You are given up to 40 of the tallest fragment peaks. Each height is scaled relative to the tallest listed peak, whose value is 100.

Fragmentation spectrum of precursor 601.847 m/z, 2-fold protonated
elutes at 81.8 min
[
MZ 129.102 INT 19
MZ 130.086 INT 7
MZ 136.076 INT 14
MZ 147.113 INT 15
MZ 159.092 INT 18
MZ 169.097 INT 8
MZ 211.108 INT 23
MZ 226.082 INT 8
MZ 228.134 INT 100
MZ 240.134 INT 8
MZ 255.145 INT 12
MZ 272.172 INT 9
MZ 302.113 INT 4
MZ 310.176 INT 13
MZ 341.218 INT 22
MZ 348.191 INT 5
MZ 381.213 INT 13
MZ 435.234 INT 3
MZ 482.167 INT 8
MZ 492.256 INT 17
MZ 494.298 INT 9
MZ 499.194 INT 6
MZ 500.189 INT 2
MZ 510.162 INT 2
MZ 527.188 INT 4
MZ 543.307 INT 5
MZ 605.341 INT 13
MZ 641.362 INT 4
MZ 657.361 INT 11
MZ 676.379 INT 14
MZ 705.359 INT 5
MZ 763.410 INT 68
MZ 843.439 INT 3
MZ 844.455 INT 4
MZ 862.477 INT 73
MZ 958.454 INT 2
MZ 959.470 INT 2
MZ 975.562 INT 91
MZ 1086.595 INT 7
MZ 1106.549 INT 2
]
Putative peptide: VQIVSAIGYPR
Assignment confidence: secure
Next best: none
Modifications: none
Explained intensity: 72%
Cleavages seen: 8 of 10
Source protein: NFX1-type zinc finger-containing protein 1 (ZNFX1, Q9P2E3)
Position in protein: 1833-1843
Taxon: Homo sapiens
Matched peaks:
imm(Y) 136.08
b2-NH3 211.11
b2 228.13
y2-NH3 255.15
y2 272.17
b3 341.22
y3 435.23
y4 492.26
y10-H2O^2 543.31
y5 605.34
y6 676.38
y7 763.41
y8 862.48
y9 975.56
y10-NH3 1086.60

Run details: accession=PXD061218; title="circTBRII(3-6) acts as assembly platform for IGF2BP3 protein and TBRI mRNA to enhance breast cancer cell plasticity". The sample derives from Homo sapiens. Sample details: strain: MDA-MB-231; material: cell lysate; extract: RNA pull-down with biotinylated antisense probe, on-bead tryptic digest. Digestion: trypsin. Setup: Orbitrap Exploris 480, HCD.